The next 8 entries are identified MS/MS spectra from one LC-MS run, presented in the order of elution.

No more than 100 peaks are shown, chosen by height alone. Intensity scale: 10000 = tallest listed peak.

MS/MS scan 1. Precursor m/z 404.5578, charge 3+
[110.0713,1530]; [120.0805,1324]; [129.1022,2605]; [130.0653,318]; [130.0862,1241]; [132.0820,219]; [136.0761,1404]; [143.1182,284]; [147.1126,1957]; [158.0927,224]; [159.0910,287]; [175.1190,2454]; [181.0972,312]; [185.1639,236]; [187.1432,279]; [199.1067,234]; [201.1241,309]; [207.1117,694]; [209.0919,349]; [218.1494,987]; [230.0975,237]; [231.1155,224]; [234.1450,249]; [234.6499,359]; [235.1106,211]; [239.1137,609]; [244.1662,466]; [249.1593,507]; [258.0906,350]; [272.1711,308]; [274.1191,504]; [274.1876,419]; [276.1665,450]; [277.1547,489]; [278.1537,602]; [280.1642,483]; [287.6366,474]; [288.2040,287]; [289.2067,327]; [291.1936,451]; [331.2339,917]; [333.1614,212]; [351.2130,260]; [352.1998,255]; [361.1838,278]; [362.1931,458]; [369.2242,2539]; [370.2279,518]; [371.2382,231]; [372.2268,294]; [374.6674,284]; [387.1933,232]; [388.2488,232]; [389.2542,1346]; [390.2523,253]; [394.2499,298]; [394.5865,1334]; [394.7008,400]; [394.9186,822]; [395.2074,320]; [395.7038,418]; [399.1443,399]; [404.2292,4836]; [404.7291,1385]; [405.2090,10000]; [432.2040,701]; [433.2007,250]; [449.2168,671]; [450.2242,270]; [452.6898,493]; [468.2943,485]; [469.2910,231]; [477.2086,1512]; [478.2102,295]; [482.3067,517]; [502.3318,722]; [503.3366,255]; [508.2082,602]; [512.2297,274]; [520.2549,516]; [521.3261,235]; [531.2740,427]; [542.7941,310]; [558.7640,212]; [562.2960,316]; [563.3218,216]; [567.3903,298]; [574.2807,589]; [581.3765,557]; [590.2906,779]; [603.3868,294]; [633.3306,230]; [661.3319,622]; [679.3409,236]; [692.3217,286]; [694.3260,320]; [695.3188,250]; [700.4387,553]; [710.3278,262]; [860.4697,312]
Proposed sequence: ITHC(cam)PTLLTR (99%)
Peaks accounted for: immonium H at 110.0713, y1-17 at 158.0927, y1 at 175.1190, a2 at 187.1432, y2 at 276.1665, b3 at 352.1998, y3-18 at 371.2382, y3-17 at 372.2268, y3 at 389.2542, y4 at 502.3318, y4 isotope at 503.3366, b4 at 512.2297, y5 at 603.3868, b6-18 at 692.3217, y6 at 700.4387, b6 at 710.3278, y7 at 860.4697

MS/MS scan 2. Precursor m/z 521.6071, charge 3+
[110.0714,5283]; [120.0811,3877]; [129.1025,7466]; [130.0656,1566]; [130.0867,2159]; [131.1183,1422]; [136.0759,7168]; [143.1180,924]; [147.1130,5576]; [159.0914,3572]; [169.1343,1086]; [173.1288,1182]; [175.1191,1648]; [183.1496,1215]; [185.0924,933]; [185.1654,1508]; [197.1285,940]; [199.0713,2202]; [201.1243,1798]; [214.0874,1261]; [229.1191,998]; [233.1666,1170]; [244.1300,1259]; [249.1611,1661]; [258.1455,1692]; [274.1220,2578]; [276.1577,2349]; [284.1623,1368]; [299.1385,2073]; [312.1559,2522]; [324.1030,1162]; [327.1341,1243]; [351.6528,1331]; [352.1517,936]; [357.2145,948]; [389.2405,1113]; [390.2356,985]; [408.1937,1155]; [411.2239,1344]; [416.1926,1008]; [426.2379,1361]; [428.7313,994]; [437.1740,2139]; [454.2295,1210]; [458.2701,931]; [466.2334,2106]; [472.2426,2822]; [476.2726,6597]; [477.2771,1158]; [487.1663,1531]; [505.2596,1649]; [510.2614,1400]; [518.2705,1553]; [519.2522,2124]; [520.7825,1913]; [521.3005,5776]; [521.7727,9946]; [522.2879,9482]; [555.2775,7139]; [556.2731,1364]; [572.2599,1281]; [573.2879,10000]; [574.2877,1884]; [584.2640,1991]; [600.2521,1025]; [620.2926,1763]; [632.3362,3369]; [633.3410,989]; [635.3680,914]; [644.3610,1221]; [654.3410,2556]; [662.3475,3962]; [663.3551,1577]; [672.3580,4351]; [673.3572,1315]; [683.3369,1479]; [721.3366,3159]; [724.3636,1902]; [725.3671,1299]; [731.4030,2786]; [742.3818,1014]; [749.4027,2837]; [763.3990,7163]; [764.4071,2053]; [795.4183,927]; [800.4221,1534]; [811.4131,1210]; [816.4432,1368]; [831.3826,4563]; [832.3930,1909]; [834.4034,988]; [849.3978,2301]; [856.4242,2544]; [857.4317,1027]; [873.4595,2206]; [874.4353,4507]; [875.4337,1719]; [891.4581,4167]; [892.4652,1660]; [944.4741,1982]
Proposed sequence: KDLDTVQTWSLEK (99%)
Peaks accounted for: y1-18 at 129.1025, y1-17 at 130.0867, y1 at 147.1130, immonium W at 159.0914, b2 at 244.1300, y2-18 at 258.1455, y2 at 276.1577, b3 at 357.2145, y3 at 389.2405, int(QTW) at 416.1926, b4-18 at 454.2295, b4 at 472.2426, y4 at 476.2726, y4 isotope at 477.2771, b5-18 at 555.2775, b5 at 573.2879, b5 isotope at 574.2877, a6 at 644.3610, b6-18 at 654.3410, y5 at 662.3475, y5 isotope at 663.3551, b6 at 672.3580, b6 isotope at 673.3572, y6 at 763.3990, y6 isotope at 764.4071, b7 at 800.4221, y7-17 at 874.4353, y7-17 isotope at 875.4337, y7 at 891.4581, y7 isotope at 892.4652
Probable second peptide in the scan: LC(cam)YYIGATDDAATK, charge 3, m/z 521.25; its peaks: b2 at 274.1220, y4 at 390.2356, y5 at 505.2596, b4 at 600.2521, y6 at 620.2926, y7 at 721.3366, y9 at 849.3978

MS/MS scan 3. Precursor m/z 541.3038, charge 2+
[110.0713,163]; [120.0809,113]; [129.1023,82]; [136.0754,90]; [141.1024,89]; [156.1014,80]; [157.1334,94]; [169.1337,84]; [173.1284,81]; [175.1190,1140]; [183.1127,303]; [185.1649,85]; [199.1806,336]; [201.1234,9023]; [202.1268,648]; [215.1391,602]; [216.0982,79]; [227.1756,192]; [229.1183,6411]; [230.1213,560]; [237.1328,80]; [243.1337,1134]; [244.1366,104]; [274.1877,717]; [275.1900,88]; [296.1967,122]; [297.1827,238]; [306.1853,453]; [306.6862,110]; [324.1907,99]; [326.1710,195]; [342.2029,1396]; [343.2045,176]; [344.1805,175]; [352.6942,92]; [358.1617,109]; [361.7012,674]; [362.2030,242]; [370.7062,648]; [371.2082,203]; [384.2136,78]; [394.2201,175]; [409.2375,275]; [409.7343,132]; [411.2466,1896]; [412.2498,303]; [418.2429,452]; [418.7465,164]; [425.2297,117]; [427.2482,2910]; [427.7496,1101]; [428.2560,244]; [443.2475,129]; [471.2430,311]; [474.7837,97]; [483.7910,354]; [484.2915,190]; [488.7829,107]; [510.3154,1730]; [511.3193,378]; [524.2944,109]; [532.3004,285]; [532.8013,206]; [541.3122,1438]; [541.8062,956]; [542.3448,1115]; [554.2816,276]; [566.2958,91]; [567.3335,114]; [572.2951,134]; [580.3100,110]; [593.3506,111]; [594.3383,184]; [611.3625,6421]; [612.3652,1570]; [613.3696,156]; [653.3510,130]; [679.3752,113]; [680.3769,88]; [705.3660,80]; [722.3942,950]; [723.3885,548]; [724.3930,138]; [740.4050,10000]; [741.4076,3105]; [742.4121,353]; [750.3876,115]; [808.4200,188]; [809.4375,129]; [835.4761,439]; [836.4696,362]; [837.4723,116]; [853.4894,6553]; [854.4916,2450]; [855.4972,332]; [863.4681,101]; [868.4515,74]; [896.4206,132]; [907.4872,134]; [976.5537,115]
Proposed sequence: DLLETVHVR (99%)
Peaks accounted for: immonium H at 110.0713, y1 at 175.1190, int(LL-28) at 199.1806, a2 at 201.1234, a2 isotope at 202.1268, int(LE-28) at 215.1391, int(LL) at 227.1756, b2 at 229.1183, b2 isotope at 230.1213, int(VH) at 237.1328, int(LE) at 243.1337, int(LE) isotope at 244.1366, y2 at 274.1877, y2 isotope at 275.1900, y5-18(2+) at 297.1827, y5(2+) at 306.1853, y5(2+) isotope at 306.6862, b3-18 at 324.1907, int(LET-18) at 326.1710, b3 at 342.2029, b3 isotope at 343.2045, int(LET) at 344.1805, y6-18(2+) at 361.7012, y6-18(2+) isotope at 362.2030, y6(2+) at 370.7062, y6(2+) isotope at 371.2082, y3-17 at 394.2201, y3 at 411.2466, y3 isotope at 412.2498, y7-18(2+) at 418.2429, y7-18(2+) isotope at 418.7465, y7(2+) at 427.2482, y7(2+) isotope at 427.7496, a4 at 443.2475, b4 at 471.2430, y8-18(2+) at 474.7837, y8(2+) at 483.7910, y8(2+) isotope at 484.2915, y4 at 510.3154, y4 isotope at 511.3193, prec-18(2+) at 532.3004, prec-18(2+) isotope at 532.8013, b5-18 at 554.2816, b5 at 572.2951, y5-18 at 593.3506, y5-17 at 594.3383, y5 at 611.3625, y5 isotope at 612.3652, y5 2nd isotope at 613.3696, b6-18 at 653.3510, y6-18 at 722.3942, y6 at 740.4050, y6 isotope at 741.4076, y6 2nd isotope at 742.4121, b7 at 808.4200, y7-18 at 835.4761, y7 at 853.4894, y7 isotope at 854.4916, y7 2nd isotope at 855.4972, b8 at 907.4872

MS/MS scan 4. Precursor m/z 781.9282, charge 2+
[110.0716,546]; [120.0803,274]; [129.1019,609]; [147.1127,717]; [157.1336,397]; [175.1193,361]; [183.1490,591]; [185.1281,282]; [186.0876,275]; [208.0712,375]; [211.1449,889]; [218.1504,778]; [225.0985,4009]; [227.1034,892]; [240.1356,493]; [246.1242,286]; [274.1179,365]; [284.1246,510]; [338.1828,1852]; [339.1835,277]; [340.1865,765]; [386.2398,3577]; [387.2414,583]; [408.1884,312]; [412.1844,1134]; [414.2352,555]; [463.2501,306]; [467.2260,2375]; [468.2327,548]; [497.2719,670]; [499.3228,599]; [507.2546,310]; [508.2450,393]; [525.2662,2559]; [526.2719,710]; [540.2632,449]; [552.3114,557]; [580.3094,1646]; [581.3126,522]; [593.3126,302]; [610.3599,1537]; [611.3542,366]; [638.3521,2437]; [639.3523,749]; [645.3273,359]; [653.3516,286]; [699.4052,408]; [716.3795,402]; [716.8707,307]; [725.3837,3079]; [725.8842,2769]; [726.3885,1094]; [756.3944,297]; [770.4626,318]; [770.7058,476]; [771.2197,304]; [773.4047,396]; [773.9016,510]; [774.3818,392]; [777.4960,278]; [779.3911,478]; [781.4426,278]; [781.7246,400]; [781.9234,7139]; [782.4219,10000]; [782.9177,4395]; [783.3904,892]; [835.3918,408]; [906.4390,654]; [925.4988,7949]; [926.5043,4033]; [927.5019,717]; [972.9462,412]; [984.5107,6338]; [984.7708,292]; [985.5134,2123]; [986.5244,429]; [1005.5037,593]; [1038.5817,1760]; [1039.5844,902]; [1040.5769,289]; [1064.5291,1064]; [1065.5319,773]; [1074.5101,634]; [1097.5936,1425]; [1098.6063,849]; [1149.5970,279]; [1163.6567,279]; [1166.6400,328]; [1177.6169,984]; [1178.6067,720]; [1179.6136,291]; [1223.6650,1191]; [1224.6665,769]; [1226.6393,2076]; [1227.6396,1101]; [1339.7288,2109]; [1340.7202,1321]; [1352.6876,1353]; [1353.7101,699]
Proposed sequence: LPEGQLPEAELPAAK (99%)
Peaks accounted for: y1-18 at 129.1019, y1 at 147.1127, a2 at 183.1490, int(GQ) at 186.0876, b2 at 211.1449, y2 at 218.1504, int(PE) at 227.1034, int(PAA) at 240.1356, int(PEG) at 284.1246, b3 at 340.1865, y4 at 386.2398, y4 isotope at 387.2414, int(PEGQ) at 412.1844, y9(2+) at 463.2501, a5 at 497.2719, y5 at 499.3228, b5-18 at 507.2546, b5-17 at 508.2450, b5 at 525.2662, b5 isotope at 526.2719, int(PEAEL) at 540.2632, y6-18 at 610.3599, b6 at 638.3521, b6 isotope at 639.3523, y7 at 699.4052, y14-18(2+) at 716.3795, y14-17(2+) at 716.8707, y14(2+) at 725.3837, y14(2+) isotope at 725.8842, y14(2+) 2nd isotope at 726.3885, prec-17(2+) at 773.4047, prec-17(2+) isotope at 773.9016, prec(2+) at 781.9234, prec(2+) isotope at 782.4219, prec(2+) 2nd isotope at 782.9177, y9 at 925.4988, y9 isotope at 926.5043, y9 2nd isotope at 927.5019, y10 at 1038.5817, y10 isotope at 1039.5844, b10 at 1064.5291, b10 isotope at 1065.5319, y11 at 1166.6400, b11 at 1177.6169, y12 at 1223.6650, y12 isotope at 1224.6665

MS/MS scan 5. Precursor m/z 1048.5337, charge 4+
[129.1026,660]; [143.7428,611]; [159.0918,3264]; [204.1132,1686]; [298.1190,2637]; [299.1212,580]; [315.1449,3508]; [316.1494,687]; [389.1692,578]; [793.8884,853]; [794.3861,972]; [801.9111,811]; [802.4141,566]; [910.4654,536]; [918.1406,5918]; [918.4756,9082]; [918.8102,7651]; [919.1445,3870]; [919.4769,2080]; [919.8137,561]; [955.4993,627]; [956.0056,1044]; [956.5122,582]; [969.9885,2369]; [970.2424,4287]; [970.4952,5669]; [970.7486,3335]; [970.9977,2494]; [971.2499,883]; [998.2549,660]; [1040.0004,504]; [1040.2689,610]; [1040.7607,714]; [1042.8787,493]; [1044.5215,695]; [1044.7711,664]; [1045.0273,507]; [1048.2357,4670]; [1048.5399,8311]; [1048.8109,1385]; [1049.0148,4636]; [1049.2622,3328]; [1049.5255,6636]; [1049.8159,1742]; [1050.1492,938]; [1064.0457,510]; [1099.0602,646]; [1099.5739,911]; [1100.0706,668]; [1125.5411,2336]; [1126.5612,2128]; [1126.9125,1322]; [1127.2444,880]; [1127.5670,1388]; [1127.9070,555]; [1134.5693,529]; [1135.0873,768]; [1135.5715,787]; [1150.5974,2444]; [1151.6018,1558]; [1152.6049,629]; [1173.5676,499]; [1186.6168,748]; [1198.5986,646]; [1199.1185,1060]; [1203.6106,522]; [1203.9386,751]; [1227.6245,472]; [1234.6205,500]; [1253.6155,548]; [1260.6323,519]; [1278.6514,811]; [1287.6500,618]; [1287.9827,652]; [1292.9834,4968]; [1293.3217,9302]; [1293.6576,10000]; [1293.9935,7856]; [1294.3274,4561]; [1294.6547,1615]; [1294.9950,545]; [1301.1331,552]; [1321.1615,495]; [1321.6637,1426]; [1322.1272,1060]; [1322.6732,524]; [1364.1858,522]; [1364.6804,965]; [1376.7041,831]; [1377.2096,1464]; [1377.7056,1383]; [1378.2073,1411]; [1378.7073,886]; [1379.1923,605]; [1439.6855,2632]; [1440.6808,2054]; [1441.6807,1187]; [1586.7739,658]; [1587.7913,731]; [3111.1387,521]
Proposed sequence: WQPTATEPVKDADPHFHHFLLSQTEKPAVC(cam)YQAITK (90%)
Peaks accounted for: y1-18 at 129.1026, immonium W at 159.0918, b2-17 at 298.1190, b2-17 isotope at 299.1212, b2 at 315.1449, b2 isotope at 316.1494, y16-17(2+) at 910.4654, y23(3+) at 918.1406, y23(3+) isotope at 918.4756, y23(3+) 2nd isotope at 918.8102, y23(3+) 3rd isotope at 919.1445, y34(4+) at 969.9885, y34(4+) isotope at 970.2424, y34(4+) 2nd isotope at 970.4952, y34(4+) 3rd isotope at 970.7486, y29(3+) at 1126.5612, y10 at 1150.5974, y10 isotope at 1151.6018, y10 2nd isotope at 1152.6049, b21(2+) at 1234.6205, b11 at 1253.6155, y33(3+) at 1260.6323, y34(3+) at 1292.9834, y34(3+) isotope at 1293.3217, y34(3+) 2nd isotope at 1293.6576, y34(3+) 3rd isotope at 1293.9935, y23(2+) at 1376.7041, y23(2+) isotope at 1377.2096, y23(2+) 2nd isotope at 1377.7056, y23(2+) 3rd isotope at 1378.2073, b13 at 1439.6855, b13 isotope at 1440.6808, b13 2nd isotope at 1441.6807

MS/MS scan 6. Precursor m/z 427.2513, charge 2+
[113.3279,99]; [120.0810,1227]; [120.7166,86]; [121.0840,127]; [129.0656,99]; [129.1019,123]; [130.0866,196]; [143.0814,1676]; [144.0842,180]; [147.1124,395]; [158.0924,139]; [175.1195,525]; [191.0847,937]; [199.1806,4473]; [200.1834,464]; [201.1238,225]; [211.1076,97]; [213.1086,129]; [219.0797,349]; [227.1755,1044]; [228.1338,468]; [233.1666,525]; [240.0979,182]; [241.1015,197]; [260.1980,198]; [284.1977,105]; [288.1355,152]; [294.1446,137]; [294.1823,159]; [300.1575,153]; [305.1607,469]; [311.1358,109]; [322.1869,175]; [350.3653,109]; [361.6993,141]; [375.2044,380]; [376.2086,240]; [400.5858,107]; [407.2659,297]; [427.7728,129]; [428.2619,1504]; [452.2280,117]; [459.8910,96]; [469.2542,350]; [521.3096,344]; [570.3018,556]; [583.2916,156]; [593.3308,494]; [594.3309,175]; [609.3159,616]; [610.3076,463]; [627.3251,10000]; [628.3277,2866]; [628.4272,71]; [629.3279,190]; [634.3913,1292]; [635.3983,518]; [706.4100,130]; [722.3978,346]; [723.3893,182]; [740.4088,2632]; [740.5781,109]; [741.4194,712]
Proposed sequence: LLGTFFR (99%)
Peaks accounted for: immonium F at 120.0810, immonium F isotope at 121.0840, y1-17 at 158.0924, y1 at 175.1195, a2 at 199.1806, a2 isotope at 200.1834, b2 at 227.1755, b3 at 284.1977, y2-17 at 305.1607, y2 at 322.1869, y6-18(2+) at 361.6993, y3-17 at 452.2280, y3 at 469.2542, y4 at 570.3018, y5-18 at 609.3159, y5-17 at 610.3076, y5 at 627.3251, y5 isotope at 628.3277, y5 2nd isotope at 629.3279, y6-18 at 722.3978, y6-17 at 723.3893, y6 at 740.4088

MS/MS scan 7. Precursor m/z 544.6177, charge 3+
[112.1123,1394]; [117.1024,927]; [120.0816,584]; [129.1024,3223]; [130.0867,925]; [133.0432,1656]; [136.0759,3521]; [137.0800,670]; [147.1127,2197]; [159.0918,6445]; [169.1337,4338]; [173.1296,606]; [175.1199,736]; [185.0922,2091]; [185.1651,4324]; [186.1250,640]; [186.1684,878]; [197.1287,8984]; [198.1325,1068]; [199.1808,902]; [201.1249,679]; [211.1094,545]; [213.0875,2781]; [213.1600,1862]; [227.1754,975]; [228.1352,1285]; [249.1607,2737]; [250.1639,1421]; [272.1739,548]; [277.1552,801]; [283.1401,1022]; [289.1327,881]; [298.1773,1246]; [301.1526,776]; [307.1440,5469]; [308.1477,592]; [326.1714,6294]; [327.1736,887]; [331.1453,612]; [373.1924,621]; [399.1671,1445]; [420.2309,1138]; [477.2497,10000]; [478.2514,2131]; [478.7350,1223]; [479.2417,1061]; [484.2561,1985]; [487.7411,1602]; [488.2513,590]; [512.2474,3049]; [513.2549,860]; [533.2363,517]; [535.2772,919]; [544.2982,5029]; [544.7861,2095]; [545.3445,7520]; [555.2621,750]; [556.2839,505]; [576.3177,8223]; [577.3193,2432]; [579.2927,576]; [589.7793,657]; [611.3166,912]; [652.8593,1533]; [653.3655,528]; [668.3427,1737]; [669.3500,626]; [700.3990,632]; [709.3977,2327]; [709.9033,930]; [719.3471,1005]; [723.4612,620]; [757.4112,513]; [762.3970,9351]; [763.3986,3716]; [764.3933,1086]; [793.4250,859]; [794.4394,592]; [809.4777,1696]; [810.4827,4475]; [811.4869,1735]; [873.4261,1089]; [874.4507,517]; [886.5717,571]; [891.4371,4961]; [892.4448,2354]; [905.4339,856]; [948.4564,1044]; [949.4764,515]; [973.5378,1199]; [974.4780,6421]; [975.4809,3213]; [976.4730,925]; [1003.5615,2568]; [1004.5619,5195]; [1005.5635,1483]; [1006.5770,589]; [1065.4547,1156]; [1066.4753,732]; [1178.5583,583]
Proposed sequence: VQLLLC(cam)WYQSHGK (90%)
Peaks accounted for: y1-18 at 129.1024, y1-17 at 130.0867, immonium C(cam) at 133.0432, immonium Y at 136.0759, immonium Y isotope at 137.0800, y1 at 147.1127, immonium W at 159.0918, y2-18 at 186.1250, b2-17 at 211.1094, b2 at 228.1352, y8(2+) at 533.2363, y5 at 556.2839, y9(2+) at 589.7793, b6-18 at 709.3977, y6 at 719.3471, y7 at 905.4339, y8 at 1065.4547, y9 at 1178.5583

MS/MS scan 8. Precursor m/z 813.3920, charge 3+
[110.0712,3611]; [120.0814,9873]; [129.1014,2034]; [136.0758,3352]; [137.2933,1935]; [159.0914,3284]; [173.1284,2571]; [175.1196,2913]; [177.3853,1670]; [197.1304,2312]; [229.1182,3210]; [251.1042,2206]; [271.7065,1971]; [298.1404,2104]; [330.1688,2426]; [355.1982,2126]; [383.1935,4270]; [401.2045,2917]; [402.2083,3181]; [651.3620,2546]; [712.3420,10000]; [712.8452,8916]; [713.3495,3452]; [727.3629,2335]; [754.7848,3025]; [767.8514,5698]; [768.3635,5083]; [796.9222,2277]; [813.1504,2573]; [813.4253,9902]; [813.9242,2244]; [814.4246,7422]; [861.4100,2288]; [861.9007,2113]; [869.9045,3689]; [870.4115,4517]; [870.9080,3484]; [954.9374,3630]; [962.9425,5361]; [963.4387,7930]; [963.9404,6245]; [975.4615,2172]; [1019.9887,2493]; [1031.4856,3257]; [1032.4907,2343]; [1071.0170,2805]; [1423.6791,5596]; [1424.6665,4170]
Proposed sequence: IDTAIWWEPTGHTFFFQADR (90%)
Peaks accounted for: immonium H at 110.0712, immonium F at 120.0814, immonium W at 159.0914, y1 at 175.1196, b2 at 229.1182, b3 at 330.1688, b4-18 at 383.1935, b4 at 401.2045, y12(2+) at 712.3420, y12(2+) isotope at 712.8452, y12(2+) 2nd isotope at 713.3495, y13-18(2+) at 767.8514, y14(2+) at 869.9045, y14(2+) isotope at 870.4115, y14(2+) 2nd isotope at 870.9080, y15(2+) at 962.9425, y15(2+) isotope at 963.4387, y15(2+) 2nd isotope at 963.9404, b16(2+) at 975.4615, y8 at 1031.4856, y8 isotope at 1032.4907, y12 at 1423.6791

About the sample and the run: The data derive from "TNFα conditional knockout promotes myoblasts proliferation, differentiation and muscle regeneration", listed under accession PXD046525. Organism(s): Mus musculus. The sample: material: primary myoblasts; genotype: floxed control (Tnf flox); time: 2 days differentiation; extract: nuclear protein fraction. The peptides result from digestion with trypsin. The spectra come from Orbitrap Exploris 480, and fragmentation was by HCD.